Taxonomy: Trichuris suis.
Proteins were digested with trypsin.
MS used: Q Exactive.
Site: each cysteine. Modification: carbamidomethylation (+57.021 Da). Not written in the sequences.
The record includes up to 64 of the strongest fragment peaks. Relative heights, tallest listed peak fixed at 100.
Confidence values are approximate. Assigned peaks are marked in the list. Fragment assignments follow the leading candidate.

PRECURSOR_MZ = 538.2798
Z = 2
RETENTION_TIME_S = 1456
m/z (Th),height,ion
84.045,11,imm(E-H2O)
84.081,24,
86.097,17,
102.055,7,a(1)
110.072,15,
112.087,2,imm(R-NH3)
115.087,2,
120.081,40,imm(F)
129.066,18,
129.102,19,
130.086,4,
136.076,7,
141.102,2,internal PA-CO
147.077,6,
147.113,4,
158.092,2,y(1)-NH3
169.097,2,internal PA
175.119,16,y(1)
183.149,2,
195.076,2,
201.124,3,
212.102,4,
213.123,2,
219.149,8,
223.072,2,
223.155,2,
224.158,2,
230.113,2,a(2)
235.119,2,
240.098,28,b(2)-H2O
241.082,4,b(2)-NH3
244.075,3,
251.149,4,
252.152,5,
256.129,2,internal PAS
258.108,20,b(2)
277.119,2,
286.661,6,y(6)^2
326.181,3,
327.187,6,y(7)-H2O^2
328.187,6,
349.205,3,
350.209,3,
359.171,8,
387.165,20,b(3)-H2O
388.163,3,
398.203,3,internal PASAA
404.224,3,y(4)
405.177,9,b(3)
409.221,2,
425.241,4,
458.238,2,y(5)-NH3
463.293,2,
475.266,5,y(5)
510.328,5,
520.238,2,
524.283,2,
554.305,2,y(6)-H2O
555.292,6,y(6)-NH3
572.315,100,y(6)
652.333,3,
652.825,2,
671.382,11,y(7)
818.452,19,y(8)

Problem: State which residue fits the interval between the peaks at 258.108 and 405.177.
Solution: The distance between the peaks is 147.069, which fits the residue mass of phenylalanine (F), 147.068.

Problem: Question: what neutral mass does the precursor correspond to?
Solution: 1074.545 Da [(m/z − 1.00728) × 2].

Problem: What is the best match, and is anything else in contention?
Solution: EQFVPASAAR, probability 0.99